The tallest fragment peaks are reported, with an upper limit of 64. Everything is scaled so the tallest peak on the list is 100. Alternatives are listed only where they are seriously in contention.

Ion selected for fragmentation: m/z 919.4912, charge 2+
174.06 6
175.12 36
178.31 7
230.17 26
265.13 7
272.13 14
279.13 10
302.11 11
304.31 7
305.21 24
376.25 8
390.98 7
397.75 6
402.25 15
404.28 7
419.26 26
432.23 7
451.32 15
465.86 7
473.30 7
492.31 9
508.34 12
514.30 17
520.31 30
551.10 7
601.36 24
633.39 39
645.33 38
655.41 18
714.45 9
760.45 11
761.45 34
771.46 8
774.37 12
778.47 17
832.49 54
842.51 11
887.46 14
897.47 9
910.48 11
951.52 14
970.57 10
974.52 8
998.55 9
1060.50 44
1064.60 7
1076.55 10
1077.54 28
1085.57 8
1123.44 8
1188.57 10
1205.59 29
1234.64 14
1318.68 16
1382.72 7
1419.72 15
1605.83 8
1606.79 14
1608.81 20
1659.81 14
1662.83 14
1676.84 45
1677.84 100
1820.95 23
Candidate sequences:
  [TMTpro]-NTIQW[Trp->Kynurenin]LENELNR | 90%
Calculated mass: 1836.9655 Da
Precursor error: +1.3 ppm
Intensity explained: 42%
Backbone bonds with an ion: 9 of 11
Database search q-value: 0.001
Measured neutral mass: 1836.968 Da
Residues whose order the peaks leave open: N8-E9, L10-N11
Peak assignments: 175.12 y(1), 402.25 y(3), 645.33 y(5), 774.37 y(6), 887.46 y(7), 1077.54 y(8), 1205.59 y(9), 1318.68 y(10), 1419.72 y(11), 419.26 b(1), 520.31 b(2), 633.39 b(3), 761.45 b(4), 951.52 b(5), 1064.60 b(6), 272.13 y(2)-NH3, 1060.50 y(8)-NH3, 1188.57 y(9)-NH3, 492.31 a(2), 910.48 precursor-H2O^2+, 432.23 int(IQW[Trp->Kynurenin]), 305.21 intact tag

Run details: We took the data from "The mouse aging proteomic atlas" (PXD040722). Derived from Mus musculus. Protease used: trypsin. The instrument used was Orbitrap Fusion Lumos.